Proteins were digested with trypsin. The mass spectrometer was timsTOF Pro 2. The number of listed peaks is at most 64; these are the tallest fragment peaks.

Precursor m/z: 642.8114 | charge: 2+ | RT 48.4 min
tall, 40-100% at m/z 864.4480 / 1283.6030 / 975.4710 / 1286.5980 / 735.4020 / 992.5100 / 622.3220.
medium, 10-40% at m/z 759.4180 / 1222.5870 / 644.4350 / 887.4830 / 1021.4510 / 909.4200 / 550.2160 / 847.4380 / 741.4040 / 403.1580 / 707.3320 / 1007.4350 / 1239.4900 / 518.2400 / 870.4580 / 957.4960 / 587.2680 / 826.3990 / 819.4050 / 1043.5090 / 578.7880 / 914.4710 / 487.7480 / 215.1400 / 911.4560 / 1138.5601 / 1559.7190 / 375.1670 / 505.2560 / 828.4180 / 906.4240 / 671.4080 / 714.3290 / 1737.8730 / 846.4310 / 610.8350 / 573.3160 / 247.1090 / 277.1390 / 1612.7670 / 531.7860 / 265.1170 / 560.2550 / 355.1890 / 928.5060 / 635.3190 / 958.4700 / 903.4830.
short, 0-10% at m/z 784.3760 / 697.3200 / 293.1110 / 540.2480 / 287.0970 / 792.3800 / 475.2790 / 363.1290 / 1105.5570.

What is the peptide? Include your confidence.
1. EYQELM(+15.99)NTKL (0.99)

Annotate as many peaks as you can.
265.1170 a2, 293.1110 b2, 375.1670 LM(+15.99)N internal, 403.1580 b3-H2O, 475.2790 y4, 487.7480 y8-H2O++, 550.2160 b4, 622.3220 y5, 671.4080 y6-CH4SO, 735.4020 y6, 846.4310 y7-H2O, 847.4380 y7-NH3, 864.4480 y7, 928.5060 y8-CH4SO, 975.4710 y8-NH3, 992.5100 y8, 1138.5601 y9-NH3

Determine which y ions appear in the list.
y4, y5, y6, y7 and y8.